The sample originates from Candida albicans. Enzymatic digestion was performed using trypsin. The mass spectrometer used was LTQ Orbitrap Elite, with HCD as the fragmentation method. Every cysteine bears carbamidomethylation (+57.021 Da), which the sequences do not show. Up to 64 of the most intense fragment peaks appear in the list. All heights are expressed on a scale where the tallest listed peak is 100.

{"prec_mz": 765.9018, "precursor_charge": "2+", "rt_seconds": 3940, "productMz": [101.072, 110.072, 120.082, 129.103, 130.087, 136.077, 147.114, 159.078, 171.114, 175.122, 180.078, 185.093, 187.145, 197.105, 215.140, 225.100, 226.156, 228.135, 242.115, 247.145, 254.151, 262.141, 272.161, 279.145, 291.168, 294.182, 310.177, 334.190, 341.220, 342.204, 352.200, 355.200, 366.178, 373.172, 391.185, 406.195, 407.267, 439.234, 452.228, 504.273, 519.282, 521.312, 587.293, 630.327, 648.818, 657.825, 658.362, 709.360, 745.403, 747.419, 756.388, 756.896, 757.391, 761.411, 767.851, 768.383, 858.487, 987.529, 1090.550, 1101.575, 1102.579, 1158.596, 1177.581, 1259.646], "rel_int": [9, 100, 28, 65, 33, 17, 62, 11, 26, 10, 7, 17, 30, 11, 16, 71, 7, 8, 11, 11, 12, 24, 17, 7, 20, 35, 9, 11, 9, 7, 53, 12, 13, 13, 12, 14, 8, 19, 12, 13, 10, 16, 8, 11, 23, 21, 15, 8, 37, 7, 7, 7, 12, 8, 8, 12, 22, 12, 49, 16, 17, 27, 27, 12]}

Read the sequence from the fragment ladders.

For precursor m/z 765.9018 and charge 2+: neutral mass 1529.789 Da.

Beginning at water plus a proton (19.018), read the y ions from the C-terminus:
y1 147.114: +128.096 = K
y2 294.182: +147.068 = F
y3 407.267: +113.085 = L/I
y4 521.312: +114.045 = N
y6 745.403: +224.091 = possibly H + S
y7 858.487: +113.084 = L/I
y8 987.529: +129.042 = E
y9 1101.575: +114.046 = N
y10 1158.596: +57.021 = G
y11 1259.646: +101.050 = T
Subtract the last y ion from the whole peptide (MH+): 271.15 = a gap of unknown composition

b ladder, starting at 1.007 for a proton, read from the N-terminus:
b2 171.114: +170.107 = possibly A + V, or G + L/I
b3 272.161: +101.047 = T

Reading, N- to C-terminus: [gap 170.107]TTGNEL[gap 224.091]NLFK (unresolved stretches are given as masses). L is written for L/I.

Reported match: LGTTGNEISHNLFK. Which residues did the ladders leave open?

170.107 = LG (calculated 170.106)
224.091 = SH (calculated 224.091)
The whole peptide comes to 1529.784 Da, against 1529.789 measured.

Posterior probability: 99%
Peaks accounted for: y1 = 147.114, y2 = 294.182, y3 = 407.267, y4 = 521.312, y6 = 745.403, y7 = 858.487, y8 = 987.529, y9 = 1101.575, y10 = 1158.596, y11 = 1259.646, y11++ = 630.327, y13++ = 709.360, b2 = 171.114, b3 = 272.161, y1-H2O = 129.103, y1-NH3 = 130.087, b3-H2O = 254.151, b4-H2O = 355.200, precursor-H2O++ = 756.896, precursor-NH3++ = 757.391, internal GT = 159.078, internal SH-CO = 197.105, internal SH = 225.100, internal NL = 228.135, internal ISHN = 452.228, immonium H = 110.072, immonium F = 120.082, y9 isotope = 1102.579